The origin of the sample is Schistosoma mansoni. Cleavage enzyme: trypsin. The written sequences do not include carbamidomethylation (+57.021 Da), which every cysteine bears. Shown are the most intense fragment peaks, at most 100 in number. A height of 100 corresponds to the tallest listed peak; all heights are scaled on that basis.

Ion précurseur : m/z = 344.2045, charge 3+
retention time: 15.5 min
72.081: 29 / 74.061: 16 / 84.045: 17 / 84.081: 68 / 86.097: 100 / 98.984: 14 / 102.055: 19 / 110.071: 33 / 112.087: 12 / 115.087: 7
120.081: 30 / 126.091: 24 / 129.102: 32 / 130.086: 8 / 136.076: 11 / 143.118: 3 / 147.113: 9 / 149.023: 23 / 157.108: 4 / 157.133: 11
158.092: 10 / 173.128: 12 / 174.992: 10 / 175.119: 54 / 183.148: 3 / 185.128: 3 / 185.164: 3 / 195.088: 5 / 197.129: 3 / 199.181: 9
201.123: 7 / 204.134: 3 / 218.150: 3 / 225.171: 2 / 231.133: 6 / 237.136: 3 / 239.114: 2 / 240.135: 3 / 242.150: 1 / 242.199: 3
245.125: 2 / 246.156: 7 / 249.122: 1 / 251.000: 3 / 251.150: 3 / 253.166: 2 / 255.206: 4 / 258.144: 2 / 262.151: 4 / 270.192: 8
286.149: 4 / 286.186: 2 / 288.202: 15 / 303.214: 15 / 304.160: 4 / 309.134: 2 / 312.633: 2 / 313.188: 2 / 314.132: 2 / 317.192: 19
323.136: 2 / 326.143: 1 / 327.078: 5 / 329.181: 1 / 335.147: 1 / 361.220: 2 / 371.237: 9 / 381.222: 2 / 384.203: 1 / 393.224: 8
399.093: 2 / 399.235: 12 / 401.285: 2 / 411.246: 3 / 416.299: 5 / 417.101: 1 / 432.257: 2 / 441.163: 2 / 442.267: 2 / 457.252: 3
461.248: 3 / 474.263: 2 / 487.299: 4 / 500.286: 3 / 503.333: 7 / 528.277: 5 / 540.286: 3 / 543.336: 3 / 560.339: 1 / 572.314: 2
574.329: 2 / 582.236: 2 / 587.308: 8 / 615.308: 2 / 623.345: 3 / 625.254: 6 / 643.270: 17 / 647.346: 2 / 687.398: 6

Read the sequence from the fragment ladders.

The precursor is at m/z 344.2045, its charge is 3+, and its neutral mass is 1029.592 Da.

Stepping through the y ions from the C-terminus, beginning from water plus a proton (19.018):
y1 175.119: +156.101 = R
y2 303.214: +128.095 = K
y3 416.299: +113.085 = L/I
y4 503.333: +87.034 = S
Last y -> MH+ (whole peptide): 527.27 = an open gap

b ladder (N-terminus first), start = proton (1.007):
b2 270.192: +269.185 = possibly L/I + R (order not shown)
b3 399.235: +129.043 = E
b4 528.277: +129.042 = E
b5 615.308: +87.031 = S
What remains between the final b ion and the whole peptide (MH+, less water)? 397.28 = an open gap

Result: {269.185}EESLKR, incomplete where a mass is shown. Any L could be I.

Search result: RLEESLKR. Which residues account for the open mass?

RL accounts for the 269.185 gap (calc. 269.185).
The whole peptide comes to 1029.593 Da, against 1029.592 measured.

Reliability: 99%
What each peak is: y1 at 175.119; y2 at 303.214; y3 at 416.299; y4 at 503.333; b2 at 270.192; b3 at 399.235; b4 at 528.277; b5 at 615.308; y1-H2O at 157.108; y1-NH3 at 158.092; y2-NH3 at 286.186; b2-NH3 at 253.166; b3-H2O at 381.222; a2 at 242.199; a3 at 371.237; a4 at 500.286; E-H2O immonium at 84.045; K-NH3 immonium at 84.081; L/I immonium at 86.097; E immonium at 102.055; R-NH3 immonium at 112.087